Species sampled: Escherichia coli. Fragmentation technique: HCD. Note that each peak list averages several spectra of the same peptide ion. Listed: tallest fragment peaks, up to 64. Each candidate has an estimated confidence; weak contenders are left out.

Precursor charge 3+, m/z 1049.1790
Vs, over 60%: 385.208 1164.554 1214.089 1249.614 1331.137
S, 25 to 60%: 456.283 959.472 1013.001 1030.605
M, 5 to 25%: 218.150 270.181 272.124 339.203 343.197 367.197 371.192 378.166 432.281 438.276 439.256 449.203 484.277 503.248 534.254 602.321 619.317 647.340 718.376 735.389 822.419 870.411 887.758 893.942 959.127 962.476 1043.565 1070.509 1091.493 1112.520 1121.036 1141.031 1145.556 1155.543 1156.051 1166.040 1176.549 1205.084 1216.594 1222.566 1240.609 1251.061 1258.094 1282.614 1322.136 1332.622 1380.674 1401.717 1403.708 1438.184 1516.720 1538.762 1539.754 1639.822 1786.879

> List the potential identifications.
LGVDVYAVSTDTHFTHK(+58.01)AWHSSSETIAK
Match confidence: 99%
Not ruled out: none in contention

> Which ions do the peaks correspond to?
y(2) = 218.150; b(3) = 270.181; GVD internal = 272.124; b(4)-H2O = 367.197; GVDV internal = 371.192; DVY internal = 378.166; b(4) = 385.208; y(4) = 432.281; DVYA internal = 449.203; a(5) = 456.283; b(5) = 484.277; b(6) = 647.340; b(7) = 718.376; y(7) = 735.389; y(8) = 822.419; y(9) = 959.472; y(19)-H2O++ = 1112.520; y(10) = 1145.556; y(11) = 1216.594; y(27)++ = 1516.720; y(13) = 1539.754

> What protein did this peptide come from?
Alkyl hydroperoxide reductase C (ahpC, P0AE08), residues 64 to 91.

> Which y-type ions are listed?
y2, y4, y7, y8, y9, y10, y11, y13 and y27.

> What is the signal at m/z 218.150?
m/z 218.150 is due to y(2), that is, the last 2 residues (AK), charge 1+.